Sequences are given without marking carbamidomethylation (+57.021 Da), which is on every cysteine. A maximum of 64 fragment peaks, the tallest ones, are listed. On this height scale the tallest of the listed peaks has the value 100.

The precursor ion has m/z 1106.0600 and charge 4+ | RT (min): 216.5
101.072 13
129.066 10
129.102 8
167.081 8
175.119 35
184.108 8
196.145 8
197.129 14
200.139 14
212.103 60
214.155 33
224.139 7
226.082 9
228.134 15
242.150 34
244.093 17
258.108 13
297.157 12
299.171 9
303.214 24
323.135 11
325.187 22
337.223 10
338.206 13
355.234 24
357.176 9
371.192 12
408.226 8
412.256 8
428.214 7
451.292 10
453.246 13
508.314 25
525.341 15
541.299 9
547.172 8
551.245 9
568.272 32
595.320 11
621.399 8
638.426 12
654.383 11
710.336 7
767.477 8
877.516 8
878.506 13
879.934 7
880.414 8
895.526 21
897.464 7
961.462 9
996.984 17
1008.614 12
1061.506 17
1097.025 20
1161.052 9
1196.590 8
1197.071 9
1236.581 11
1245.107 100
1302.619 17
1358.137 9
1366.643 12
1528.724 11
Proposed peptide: QILLGIQELLNEPNIQDPAQAEAYTIYCQNRVEYEKR as its M+1 isotope
Match confidence: medium, 65%
Alternative assignments: QILLGIQELLN(deam)EPNIQDPAQAEAYTIYCQNRVEYEKR, very low, 20%
Protein match: SUMO-conjugating enzyme UBC9 (UBE2I, P63279)
Position in protein: 111-147
Organism: Homo sapiens
Fragment matches (top candidate):
101.072: a1
175.119: y1
184.108: int(PN-CO)
200.139: int(LN-CO)
212.103: int(PN)
214.155: a2
224.139: b2-H2O
226.082: int(NE-H2O)
228.134: int(LN)
242.150: b2
244.093: int(NE)
258.108: int(QE)
297.157: int(PAQ)
299.171: int(GIQ)
303.214: y2
325.187: int(PNI)
337.223: b3-H2O
338.206: b3-NH3
355.234: b3
357.176: int(LNE)
371.192: int(IQE)
412.256: int(LGIQ)
428.214: int(GIQE)
451.292: b4-NH3
453.246: int(PNIQ)
508.314: b5-NH3
525.341: b5
568.272: int(PNIQD)
595.320: y4
621.399: b6-NH3
638.426: b6
877.516: b8-H2O
878.506: b8-NH3
879.934: y13^2+
895.526: b8
961.462: y14^2+
996.984: y15^2+
1008.614: b9
1061.506: y16^2+
1097.025: y17^2+
1161.052: y18^2+
1236.581: y20-NH3^2+
1245.107: y20^2+
1302.619: y21^2+
1358.137: y22-NH3^2+
1366.643: y22^2+
1528.724: y25^2+

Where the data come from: Species sampled: Homo sapiens. Recorded for this sample: strain: ZR-75-1; material: cultured breast cancer cells; health: breast carcinoma cell line; method: label-free LC-MS/MS, Q Exactive. The peptides result from digestion with trypsin. Fragmentation used: HCD.